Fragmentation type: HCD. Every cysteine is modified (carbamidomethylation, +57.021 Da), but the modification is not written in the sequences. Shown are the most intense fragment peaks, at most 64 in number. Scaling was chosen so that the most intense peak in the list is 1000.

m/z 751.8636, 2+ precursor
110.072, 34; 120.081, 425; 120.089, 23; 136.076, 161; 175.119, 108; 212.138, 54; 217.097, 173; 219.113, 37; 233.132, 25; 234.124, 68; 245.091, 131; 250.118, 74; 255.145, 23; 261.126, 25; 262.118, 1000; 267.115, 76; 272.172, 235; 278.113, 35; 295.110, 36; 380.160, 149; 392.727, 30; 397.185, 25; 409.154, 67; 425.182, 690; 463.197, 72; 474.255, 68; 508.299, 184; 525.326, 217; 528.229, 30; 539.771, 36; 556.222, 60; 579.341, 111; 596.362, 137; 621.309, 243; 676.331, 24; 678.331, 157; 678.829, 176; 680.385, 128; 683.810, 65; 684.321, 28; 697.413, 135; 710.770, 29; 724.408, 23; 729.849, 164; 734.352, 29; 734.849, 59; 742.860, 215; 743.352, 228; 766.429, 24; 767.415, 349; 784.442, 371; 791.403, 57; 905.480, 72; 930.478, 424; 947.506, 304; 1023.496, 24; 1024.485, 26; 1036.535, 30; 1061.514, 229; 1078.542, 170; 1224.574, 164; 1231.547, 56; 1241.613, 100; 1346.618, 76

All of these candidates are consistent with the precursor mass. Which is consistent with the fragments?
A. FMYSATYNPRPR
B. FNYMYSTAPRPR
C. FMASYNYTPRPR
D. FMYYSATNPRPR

B = FNYMYSTAPRPR.

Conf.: 99%
Labelled peaks:
  262.118 b2
  425.182 b3
  120.081 immonium F
  930.478 y8-17
  784.442 y7
  767.415 y7-17
  947.506 y8
  621.309 y10^2
  272.172 y2
  1061.514 y9-17
  743.352 precursor-17^2
  525.326 y4
  742.860 precursor-18^2
  508.299 y4-17
  678.829 y11^2 isotope
  1078.542 y9
  1224.574 y10-17
  136.076 immonium Y
  678.331 y11^2
  596.362 y5
  697.413 y6
  245.091 b2-17
  680.385 y6-17
  579.341 y5-17
  175.119 y1
  1241.613 y10
  267.115 int. YM-28
  250.118 int. NY-28
  474.255 y8^2
  234.124 a2
  409.154 int. NYM
  556.222 b4
  1231.547 b10
  295.110 int. YM
  539.771 y9^2
  278.113 int. NY
  528.229 a4
  392.727 y7^2
  397.185 a3
  766.429 y7-18
  255.145 y2-17